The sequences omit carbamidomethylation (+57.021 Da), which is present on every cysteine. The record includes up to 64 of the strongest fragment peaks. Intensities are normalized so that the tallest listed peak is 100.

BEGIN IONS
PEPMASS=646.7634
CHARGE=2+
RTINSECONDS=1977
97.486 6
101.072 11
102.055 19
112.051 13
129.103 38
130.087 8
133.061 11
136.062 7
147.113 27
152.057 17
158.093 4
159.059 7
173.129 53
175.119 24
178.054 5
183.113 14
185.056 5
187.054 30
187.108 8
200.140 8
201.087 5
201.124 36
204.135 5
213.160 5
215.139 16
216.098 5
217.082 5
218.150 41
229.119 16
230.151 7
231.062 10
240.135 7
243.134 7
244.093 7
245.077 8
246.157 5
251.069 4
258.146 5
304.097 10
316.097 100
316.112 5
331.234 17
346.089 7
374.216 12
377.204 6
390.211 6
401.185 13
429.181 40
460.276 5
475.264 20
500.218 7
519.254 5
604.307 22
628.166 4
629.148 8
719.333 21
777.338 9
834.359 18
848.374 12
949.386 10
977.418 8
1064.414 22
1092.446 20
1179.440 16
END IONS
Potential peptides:
- LDDDDDETGAAR	good
Molecular formula: C49H77N15O26 | Precursor mass error: -3.2 ppm | Bond coverage: 10 of 11 | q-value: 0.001 | Precursor neutral mass: 1291.512 Da | Residues whose order the peaks leave open: G9-A10
Fragment matches:
immonium E 102.055
y1-NH3 158.093
y1 175.119
a2 201.124
b2 229.119
y2 246.157
internal DDD 346.089
y4 374.216
y5 475.264
y6 604.307
y7 719.333
y8 834.359
y9 949.386
y10 1064.414
y11 1179.440

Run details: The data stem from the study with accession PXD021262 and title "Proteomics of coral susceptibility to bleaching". Experimental condition: organism: Montipora capitata; material: coral tissue and skeletal matrix. For digestion, trypsin was used. Fragmentation was carried out by HCD, with Q Exactive as the instrument.